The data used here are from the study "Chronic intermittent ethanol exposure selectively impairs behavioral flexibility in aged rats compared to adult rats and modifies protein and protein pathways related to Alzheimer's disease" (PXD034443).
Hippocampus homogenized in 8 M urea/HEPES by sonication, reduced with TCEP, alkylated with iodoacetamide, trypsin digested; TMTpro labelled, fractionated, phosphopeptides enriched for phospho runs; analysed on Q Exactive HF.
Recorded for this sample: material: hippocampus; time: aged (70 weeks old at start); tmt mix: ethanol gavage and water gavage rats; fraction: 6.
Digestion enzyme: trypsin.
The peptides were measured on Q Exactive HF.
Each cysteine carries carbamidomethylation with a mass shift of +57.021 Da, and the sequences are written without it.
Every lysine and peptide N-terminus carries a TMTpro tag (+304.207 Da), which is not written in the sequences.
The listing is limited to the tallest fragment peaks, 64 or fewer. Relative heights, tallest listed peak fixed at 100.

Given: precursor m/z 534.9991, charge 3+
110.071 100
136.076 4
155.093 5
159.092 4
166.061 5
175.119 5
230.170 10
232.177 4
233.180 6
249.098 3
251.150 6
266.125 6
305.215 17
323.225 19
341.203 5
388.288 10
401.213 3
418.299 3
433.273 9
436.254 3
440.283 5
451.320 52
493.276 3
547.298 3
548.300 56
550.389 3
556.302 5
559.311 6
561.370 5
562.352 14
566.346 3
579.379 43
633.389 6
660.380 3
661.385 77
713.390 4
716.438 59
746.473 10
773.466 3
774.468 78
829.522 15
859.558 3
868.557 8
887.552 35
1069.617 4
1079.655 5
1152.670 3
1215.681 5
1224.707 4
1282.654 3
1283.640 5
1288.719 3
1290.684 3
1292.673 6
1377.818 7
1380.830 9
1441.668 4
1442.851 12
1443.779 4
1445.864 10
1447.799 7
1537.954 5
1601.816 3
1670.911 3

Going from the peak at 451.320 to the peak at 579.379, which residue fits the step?
A residue mass of 128.059, that of glutamine (Q), matches the observed gap of 128.059.

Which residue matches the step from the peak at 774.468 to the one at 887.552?
Measured gap 113.084 versus residue mass 113.084: a match to leucine or isoleucine (L/I).

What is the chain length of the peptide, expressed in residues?
The peptide has 8 residues.

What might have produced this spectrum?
{"QDLIIHQK": "almost certain"}

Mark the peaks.
110.071 (imm H); 251.150 (internal IH); 266.125 (internal HQ); 305.215 (cleaved tag); 433.273 (b(1)); 451.320 (y(1)); 548.300 (b(2)); 561.370 (y(2)-H2O); 562.352 (y(2)-NH3); 579.379 (y(2)); 633.389 (a(3)); 661.385 (b(3)); 716.438 (y(3)); 746.473 (a(4)); 774.468 (b(4)); 829.522 (y(4)); 859.558 (a(5)); 887.552 (b(5)); 1152.670 (b(7))

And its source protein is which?
Microtubule-associated protein 1A (Map1a, P34926), residues 1351 to 1358 (not unique: other genes encoding it, 2).

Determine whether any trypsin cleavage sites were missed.
Missed cleavages: none.

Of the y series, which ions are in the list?
y1, y2, y3 and y4.

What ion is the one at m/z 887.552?
At m/z 887.552 the ion is b(5), which denotes the first 5 residues (QDLII), charge 1+.